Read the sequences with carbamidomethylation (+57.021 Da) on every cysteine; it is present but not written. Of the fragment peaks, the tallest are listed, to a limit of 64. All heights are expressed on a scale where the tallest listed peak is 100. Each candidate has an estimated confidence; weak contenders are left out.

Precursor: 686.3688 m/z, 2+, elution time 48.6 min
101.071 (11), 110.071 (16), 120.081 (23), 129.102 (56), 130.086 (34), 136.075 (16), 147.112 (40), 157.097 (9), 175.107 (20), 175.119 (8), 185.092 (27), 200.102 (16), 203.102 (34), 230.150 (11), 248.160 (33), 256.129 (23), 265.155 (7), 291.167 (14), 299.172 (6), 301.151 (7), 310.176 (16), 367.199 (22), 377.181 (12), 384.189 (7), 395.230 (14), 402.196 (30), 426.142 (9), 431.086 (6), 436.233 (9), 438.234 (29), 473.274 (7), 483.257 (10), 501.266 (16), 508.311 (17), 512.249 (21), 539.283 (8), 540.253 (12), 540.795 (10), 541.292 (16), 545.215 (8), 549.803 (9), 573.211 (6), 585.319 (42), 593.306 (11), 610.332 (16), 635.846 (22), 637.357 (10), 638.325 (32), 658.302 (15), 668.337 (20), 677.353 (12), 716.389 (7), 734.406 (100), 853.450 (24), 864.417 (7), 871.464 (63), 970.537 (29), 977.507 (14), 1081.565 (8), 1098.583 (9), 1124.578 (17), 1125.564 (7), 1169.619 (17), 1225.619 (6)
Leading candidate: TTAQVHPELFTK
Conf.: 0.99
Alternative assignments: none found
Mass error: +2.6 ppm
Explained intensity: 79%
Bonds covered: 11 of 11
Neutral mass: 1370.723 Da
Order not fixed by the main ion series: none
Identified fragments:
  734.406 y6
  871.464 y7
  129.102 y1-18
  585.319 y10^2
  147.112 y1
  130.086 y1-17
  203.102 b2
  248.160 y2
  638.325 b6
  402.196 b4
  970.537 y8
  185.092 b2-18
  853.450 y7-18
  256.129 b3-18
  120.081 F immonium
  635.846 y11^2
  175.107 a2
  1169.619 y10
  1124.578 b10
  508.311 y4
  200.102 AQ internal
  501.266 b5
  541.292 y9-17^2
  610.332 a6
  110.071 H immonium
  395.230 y3
  977.507 b9
  677.353 precursor-18^2
  101.071 Q immonium
  230.150 y2-18
  637.357 y5
  540.795 y9-18^2
  483.257 b5-18
  1098.583 y9
  549.803 y9^2
  436.233 y7^2
  1081.565 y9-17
  473.274 a5
  716.389 y6-18
  301.151 TAQ internal
  864.417 b8
  384.189 b4-18
  299.172 AQV internal
  1225.619 b11

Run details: Sample species: Marchantia polymorpha. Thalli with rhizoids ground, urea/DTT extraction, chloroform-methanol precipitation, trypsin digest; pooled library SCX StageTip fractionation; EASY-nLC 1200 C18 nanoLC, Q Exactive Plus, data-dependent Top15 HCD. The sample: run type: fraction series; material: thallus with rhizoids; pooled conditions: Tak-1, Tak-2, Mpfer-1, Mpmri-1; extract: strong cation exchange fractionation; fraction: SCX fraction 8. Digestion of the proteins employed trypsin. The fragmentation method was HCD, and the measurements were made on Q Exactive Plus.